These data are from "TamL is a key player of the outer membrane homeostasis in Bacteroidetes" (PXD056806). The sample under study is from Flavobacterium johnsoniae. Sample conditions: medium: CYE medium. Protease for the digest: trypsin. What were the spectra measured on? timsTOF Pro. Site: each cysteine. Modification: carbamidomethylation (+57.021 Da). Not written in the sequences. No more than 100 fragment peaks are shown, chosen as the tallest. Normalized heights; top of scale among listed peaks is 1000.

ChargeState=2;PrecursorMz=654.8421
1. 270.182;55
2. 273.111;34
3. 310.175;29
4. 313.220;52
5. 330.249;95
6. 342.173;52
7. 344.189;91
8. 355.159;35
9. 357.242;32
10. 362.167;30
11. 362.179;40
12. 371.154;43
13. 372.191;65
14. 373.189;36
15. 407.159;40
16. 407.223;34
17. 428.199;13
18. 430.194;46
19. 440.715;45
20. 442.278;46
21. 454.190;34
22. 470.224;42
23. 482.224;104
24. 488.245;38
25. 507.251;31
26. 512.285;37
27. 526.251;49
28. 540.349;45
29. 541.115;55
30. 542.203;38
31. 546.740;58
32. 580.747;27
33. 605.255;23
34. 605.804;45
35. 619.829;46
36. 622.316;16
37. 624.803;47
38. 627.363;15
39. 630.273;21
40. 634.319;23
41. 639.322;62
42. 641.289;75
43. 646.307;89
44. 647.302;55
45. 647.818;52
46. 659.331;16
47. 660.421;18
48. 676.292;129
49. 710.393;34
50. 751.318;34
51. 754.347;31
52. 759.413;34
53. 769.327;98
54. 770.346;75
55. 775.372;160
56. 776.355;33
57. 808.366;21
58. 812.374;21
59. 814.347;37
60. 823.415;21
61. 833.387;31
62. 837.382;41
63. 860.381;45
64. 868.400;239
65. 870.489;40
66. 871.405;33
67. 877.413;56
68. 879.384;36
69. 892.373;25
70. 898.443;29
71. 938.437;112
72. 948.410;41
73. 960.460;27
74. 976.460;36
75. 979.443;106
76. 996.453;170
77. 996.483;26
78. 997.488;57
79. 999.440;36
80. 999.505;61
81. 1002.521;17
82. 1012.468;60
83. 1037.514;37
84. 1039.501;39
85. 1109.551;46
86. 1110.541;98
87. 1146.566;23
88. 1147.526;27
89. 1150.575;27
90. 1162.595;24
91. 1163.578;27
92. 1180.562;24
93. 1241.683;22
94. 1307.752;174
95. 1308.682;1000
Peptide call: AKLQVENSEYK
Assignment confidence: firm, 99%
Other contenders: none
Modifications: none
Formula: C57H93N15O20
Calculated monoisotopic mass: 1307.6721 Da
Share of listed intensity explained: 34%
Bonds covered: 7 of 10
Observed mass: 1307.670 Da
Order not fixed by the main ion series: A1-K2, E6-N7, S8-E9
Peak labels: 310.18 -> y2 | 526.25 -> y4 | 769.33 -> y6 | 868.40 -> y7 | 996.45 -> y8 | 1109.55 -> y9 | 313.22 -> b3 | 540.35 -> b5 | 999.51 -> b9 | 1162.60 -> b10 | 751.32 -> y6-H2O | 979.44 -> y8-NH3 | 1308.68 -> p